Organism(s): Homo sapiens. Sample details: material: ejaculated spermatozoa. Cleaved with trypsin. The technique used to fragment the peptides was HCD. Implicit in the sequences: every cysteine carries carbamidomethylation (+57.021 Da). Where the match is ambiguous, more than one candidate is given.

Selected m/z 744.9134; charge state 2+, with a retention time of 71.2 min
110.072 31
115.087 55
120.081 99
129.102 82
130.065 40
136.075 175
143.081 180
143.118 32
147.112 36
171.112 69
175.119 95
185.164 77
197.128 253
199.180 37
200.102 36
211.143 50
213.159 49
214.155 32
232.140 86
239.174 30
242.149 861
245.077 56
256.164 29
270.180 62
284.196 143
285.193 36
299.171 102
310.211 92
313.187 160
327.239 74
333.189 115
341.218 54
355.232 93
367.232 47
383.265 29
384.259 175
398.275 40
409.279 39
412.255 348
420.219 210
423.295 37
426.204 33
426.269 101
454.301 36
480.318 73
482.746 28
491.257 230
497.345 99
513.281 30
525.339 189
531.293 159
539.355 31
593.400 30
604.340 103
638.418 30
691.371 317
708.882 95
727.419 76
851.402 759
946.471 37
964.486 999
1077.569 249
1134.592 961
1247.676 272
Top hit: AAVLGILCSLASTGR
Assignment confidence: 0.99
Mods: only the fixed ones
Calculated mass: 1487.8130 Da
Backbone bonds with an ion: 13 of 14
Protein match: Dynein axonemal assembly factor 19 (DNAAF19, Q8IW40)
Species: Homo sapiens
Order not fixed by the main ion series: none
Ions assigned: 115.09: a(2) | 143.08: b(2) | 143.12: internal AV-CO | 171.11: internal AV | 175.12: y(1) | 185.16: internal VL-CO | 213.16: internal VL | 214.16: a(3) | 232.14: y(2) | 242.15: b(3) | 270.18: internal VLG | 284.20: internal AVL | 327.24: a(4) | 333.19: y(3) | 341.22: internal AVLG | 355.23: b(4) | 383.27: internal VLGI | 384.26: a(5) | 412.26: b(5) | 420.22: y(4) | 426.20: y(8)++ | 482.75: y(9)++ | 491.26: y(5) | 497.35: a(6) | 525.34: b(6) | 604.34: y(6) | 638.42: b(7) | 691.37: y(7) | 851.40: y(8) | 946.47: y(9)-H2O | 964.49: y(9) | 1077.57: y(10) | 1134.59: y(11) | 1247.68: y(12)